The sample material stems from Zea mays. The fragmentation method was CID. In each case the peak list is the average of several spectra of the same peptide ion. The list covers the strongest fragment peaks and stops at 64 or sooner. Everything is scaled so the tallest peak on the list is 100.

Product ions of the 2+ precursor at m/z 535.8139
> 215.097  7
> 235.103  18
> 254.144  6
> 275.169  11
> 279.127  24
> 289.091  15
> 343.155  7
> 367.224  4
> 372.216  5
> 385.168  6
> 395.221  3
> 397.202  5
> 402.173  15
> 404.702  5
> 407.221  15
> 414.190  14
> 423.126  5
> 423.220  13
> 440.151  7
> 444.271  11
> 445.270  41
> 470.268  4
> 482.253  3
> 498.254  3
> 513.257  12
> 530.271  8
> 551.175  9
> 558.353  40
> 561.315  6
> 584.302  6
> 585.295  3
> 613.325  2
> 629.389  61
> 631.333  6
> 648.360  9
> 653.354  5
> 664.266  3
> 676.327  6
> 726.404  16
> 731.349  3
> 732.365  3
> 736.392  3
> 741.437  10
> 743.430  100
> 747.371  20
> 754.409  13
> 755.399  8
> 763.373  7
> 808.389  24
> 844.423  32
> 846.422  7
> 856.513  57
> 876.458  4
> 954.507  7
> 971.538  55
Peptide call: VDINAIGLQK (99%)
PTMs: none; Bond coverage: 7 of 9
Matched peaks: b(2) = 215.10, y(2) = 275.17, internal DIN = 343.16, y(7)²⁺ = 372.22, internal DINA = 414.19, y(4) = 445.27, b(5) = 513.26, y(5) = 558.35, y(6) = 629.39, y(7)-NH3 = 726.40, y(7) = 743.43, y(8) = 856.51, y(9)-NH3 = 954.51, y(9) = 971.54